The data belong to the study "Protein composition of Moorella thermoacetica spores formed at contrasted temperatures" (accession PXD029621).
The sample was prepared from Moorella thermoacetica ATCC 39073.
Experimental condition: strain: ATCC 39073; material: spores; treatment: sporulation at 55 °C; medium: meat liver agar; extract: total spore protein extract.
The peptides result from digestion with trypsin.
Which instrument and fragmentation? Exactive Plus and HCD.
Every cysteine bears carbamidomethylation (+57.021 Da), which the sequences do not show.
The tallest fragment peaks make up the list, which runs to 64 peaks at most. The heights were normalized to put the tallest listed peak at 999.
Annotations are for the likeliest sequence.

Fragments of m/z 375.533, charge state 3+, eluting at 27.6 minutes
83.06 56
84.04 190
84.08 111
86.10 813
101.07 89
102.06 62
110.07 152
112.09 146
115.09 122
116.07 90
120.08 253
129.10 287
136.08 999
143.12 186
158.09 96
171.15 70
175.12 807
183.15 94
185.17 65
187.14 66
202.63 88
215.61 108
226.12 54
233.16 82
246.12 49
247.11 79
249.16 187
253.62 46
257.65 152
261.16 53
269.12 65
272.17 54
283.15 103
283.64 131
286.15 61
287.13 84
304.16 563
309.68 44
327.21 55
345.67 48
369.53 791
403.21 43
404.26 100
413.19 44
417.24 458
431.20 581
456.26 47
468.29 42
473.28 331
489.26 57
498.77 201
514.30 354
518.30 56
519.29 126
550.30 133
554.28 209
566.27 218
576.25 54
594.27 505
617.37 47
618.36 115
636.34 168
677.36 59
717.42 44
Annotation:
175.12 y1
304.16 y2
417.24 y3
514.30 y4
257.65 y4^2
677.36 y5
498.77 y7^2
158.09 y1-NH3
286.15 y2-H2O
287.13 y2-NH3
431.20 b3-NH3
215.61 b3-H2O^2
594.27 b4-NH3
345.67 b5-H2O^2
101.07 a1
369.53 parent-H2O^3
84.04 immonium E-H2O
86.10 immonium L/I
102.06 immonium E
112.09 immonium R-NH3
136.08 immonium Y
Likeliest peptide: QYRYPIER
Probability: 0.99
Calculated mass: 1123.5774 Da
Backbone bonds with an ion: 6 of 7
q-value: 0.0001
Observed mass: 1123.577 Da
Order not shown by the fragments: Y2-R3